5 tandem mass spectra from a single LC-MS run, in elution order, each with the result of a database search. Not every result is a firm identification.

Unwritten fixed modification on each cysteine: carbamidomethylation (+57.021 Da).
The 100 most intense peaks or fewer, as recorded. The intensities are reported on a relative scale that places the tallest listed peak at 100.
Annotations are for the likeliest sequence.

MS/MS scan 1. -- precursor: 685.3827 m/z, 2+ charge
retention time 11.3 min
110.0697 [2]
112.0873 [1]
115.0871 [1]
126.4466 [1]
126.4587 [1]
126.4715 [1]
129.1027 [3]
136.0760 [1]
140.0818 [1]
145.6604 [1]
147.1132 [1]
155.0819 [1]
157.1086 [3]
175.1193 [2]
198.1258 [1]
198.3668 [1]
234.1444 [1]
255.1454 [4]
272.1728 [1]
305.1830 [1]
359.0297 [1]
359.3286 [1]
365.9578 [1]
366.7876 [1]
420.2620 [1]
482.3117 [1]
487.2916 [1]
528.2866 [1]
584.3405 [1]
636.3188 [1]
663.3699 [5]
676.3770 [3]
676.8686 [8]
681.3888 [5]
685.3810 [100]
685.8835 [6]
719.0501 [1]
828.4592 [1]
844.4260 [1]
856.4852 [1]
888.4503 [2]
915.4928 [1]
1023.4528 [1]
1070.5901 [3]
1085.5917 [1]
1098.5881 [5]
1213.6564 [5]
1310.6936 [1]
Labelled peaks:
175.1193,y1
272.1728,y2
482.3117,y4
856.4852,y8
1085.5917,y11
1213.6564,y12
888.4503,b9
1098.5881,b11
157.1086,y1-18
255.1454,y2-17
1070.5901,a11
676.3770,precursor-18^2
676.8686,precursor-17^2
685.3810,precursor^2
112.0873,imm(R-17)
685.8835,precursor^2+i
Candidate peptides:
* RQASATATTPIPR, almost certain

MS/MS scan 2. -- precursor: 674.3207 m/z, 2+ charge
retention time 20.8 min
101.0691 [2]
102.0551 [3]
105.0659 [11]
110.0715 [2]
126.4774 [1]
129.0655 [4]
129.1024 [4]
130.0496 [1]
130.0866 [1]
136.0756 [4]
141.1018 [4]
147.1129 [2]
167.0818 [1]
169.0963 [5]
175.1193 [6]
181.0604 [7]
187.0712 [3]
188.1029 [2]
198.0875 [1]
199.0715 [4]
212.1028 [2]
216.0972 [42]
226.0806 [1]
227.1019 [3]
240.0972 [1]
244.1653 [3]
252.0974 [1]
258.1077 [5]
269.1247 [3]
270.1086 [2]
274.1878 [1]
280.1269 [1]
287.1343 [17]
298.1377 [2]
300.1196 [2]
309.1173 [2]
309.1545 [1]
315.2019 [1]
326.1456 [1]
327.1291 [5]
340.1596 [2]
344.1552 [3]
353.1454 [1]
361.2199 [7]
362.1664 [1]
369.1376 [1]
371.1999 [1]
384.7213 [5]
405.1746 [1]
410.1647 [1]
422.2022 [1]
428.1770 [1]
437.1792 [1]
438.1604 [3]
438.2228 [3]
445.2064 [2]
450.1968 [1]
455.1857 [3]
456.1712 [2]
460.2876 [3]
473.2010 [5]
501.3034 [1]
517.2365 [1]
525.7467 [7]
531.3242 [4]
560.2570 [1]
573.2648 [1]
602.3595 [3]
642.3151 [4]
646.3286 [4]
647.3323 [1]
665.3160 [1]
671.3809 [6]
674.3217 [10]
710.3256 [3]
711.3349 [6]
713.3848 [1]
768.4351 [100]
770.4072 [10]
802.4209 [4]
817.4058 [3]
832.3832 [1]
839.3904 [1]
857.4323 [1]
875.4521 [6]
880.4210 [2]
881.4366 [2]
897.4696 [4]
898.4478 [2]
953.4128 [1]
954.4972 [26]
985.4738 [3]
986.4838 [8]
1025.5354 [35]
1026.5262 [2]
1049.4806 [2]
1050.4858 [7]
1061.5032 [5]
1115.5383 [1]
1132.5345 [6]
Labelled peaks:
175.1193,y1
573.2648,y4
985.4738,y8
1132.5345,y9
216.0972,b2
198.0875,b2-18
199.0715,b2-17
101.0691,a1
188.1029,a2
665.3160,precursor-18^2
674.3217,precursor^2
110.0715,imm(H)
Candidate peptides:
* QSFRGQANM[Oxidation]HR, about even

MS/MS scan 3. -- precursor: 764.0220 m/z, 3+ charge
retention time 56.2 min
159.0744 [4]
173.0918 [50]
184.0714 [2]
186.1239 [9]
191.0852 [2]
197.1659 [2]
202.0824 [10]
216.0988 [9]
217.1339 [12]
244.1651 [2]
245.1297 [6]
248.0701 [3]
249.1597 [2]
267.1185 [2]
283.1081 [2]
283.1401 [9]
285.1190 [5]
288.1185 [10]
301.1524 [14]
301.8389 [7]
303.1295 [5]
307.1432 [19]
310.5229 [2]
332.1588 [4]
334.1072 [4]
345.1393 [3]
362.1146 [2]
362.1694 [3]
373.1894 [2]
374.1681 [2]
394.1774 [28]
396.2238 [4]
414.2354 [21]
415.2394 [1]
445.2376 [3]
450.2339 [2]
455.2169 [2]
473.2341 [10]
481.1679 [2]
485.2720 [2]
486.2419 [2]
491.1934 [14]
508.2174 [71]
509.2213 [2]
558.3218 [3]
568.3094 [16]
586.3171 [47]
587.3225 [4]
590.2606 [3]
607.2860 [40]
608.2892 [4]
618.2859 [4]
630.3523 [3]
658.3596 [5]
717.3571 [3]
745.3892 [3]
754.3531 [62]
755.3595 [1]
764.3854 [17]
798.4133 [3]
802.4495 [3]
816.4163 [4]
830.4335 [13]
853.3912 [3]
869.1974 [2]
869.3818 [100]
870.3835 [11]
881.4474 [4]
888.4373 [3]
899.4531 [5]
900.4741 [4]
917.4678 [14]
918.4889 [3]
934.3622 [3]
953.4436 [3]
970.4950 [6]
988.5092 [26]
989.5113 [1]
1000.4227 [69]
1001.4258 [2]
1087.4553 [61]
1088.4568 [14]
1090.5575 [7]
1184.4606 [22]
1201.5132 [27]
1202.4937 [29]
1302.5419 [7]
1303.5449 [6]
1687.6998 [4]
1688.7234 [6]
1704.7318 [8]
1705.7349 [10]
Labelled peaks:
307.1432,y2
394.1774,y3
508.2174,y4
607.2860,y5
754.3531,y6
869.3818,y7
1000.4227,y8
1087.4553,y9
1302.5419,y11
1704.7318,y15
173.0918,b2
288.1185,b3
345.1393,b4
473.2341,b5
586.3171,b6
830.4335,b8
917.4678,b9
988.5092,b10
491.1934,y4-17
590.2606,y5-17
1184.4606,y10-17
1687.6998,y15-17
568.3094,b6-18
899.4531,b9-18
450.2339,b9-18^2
970.4950,b10-18
486.2419,b10-17^2
445.2376,a5
558.3218,a6
802.4495,a8
159.0744,SA internal
184.0714,NS-18 internal
186.1239,GK internal
202.0824,NS internal
216.0988,TN internal
217.1339,PF-28 internal
245.1297,PF internal
248.0701,SC internal
285.1190,TNS-18 internal
301.1524,DGK internal
303.1295,TNS internal
332.1588,PFS internal
334.1072,SMD internal
362.1146,NSC internal
362.1694,DFV internal
374.1681,SATN internal
414.2354,DGKL internal
618.2859,PFSATN internal
415.2394,DGKL internal+i
509.2213,y4+i
587.3225,b6+i
608.2892,y5+i
755.3595,y6+i
870.3835,y7+i
989.5113,b10+i
1001.4258,y8+i
1088.4568,y9+i
1303.5449,y11+i
1705.7349,y15+i
Candidate peptides:
* TADGKLPFSATNSMDFVNSCK, almost certain

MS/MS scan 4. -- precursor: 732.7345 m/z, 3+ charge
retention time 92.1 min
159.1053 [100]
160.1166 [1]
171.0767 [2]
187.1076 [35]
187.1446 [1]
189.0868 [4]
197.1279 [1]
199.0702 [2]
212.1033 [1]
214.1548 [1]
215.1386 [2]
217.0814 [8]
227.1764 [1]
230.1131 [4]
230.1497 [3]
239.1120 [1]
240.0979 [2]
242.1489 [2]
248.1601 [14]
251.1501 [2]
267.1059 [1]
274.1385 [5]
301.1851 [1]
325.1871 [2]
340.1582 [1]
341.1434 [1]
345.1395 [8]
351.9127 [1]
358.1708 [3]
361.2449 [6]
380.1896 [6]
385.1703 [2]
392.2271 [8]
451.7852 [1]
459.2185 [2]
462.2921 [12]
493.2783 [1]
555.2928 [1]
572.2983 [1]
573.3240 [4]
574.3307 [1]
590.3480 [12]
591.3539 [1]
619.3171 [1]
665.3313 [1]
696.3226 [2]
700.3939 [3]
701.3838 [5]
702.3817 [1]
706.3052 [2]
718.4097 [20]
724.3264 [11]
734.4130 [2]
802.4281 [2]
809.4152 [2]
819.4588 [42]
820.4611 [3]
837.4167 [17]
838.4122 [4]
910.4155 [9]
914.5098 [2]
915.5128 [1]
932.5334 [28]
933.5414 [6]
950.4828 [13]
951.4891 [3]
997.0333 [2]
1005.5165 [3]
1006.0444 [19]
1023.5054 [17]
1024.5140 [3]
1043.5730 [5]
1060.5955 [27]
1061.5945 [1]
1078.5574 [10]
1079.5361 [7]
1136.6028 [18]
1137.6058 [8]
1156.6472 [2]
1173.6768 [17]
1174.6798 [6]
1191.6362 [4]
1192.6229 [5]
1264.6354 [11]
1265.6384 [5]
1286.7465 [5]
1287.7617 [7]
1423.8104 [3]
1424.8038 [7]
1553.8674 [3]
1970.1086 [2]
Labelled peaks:
248.1601,y2
361.2449,y3
462.2921,y4
590.3480,y5
718.4097,y6
819.4588,y7
932.5334,y8
1060.5955,y9
1173.6768,y10
1286.7465,y11
1423.8104,y12
187.1076,b2
274.1385,b3
910.4155,b8
1023.5054,b9
1136.6028,b10
1264.6354,b11
230.1497,y2-18
573.3240,y5-17
700.3939,y6-18
701.3838,y6-17
802.4281,y7-17
914.5098,y8-18
1043.5730,y9-17
1156.6472,y10-17
997.0333,y17-17^2
385.1703,b4-18
1005.5165,b9-18
187.1446,LT-28 internal
189.0868,SE-28 internal
197.1279,LT-18 internal
199.0702,SE-18 internal
212.1033,TQ-18 internal
214.1548,QL-28 internal
215.1386,LT internal
217.0814,SE internal
227.1764,LL internal
230.1131,TQ internal
239.1120,EH-28 internal
242.1489,QL internal
251.1501,HL internal
267.1059,EH internal
340.1582,TQQ-18 internal
345.1395,SEQ internal
358.1708,TQQ internal
380.1896,LEH internal
459.2185,TQQT internal
493.2783,LEHL internal
574.3307,y5-17+i
591.3539,y5+i
702.3817,y6-17+i
820.4611,y7+i
915.5128,y8-18+i
933.5414,y8+i
1024.5140,b9+i
1061.5945,y9+i
1137.6058,b10+i
1174.6798,y10+i
1265.6384,b11+i
Candidate peptides:
* SVSEQLEHLLQLTQQTLTK, almost certain

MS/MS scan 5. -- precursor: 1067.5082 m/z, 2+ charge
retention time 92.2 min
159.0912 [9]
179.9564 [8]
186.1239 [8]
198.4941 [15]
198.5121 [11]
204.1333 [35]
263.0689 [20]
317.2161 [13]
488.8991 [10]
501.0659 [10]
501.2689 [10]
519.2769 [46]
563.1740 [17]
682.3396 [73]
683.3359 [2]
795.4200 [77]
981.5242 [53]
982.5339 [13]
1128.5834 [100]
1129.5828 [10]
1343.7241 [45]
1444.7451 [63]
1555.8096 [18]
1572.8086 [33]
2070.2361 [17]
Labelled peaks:
204.1333,y2
317.2161,y3
519.2769,y5
682.3396,y6
795.4200,y7
981.5242,y9
1128.5834,y10
263.0689,b2
563.1740,b5
186.1239,y2-18
501.2689,y5-18
982.5339,y9+i
1129.5828,y10+i
Candidate peptides:
* M[Oxidation]DGNEQTTLFSVLYSDIGK, almost certain

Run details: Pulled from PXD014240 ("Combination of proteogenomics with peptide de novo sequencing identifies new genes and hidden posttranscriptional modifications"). Material from Sordaria macrospora was analysed. Enzyme used for proteolysis: trypsin.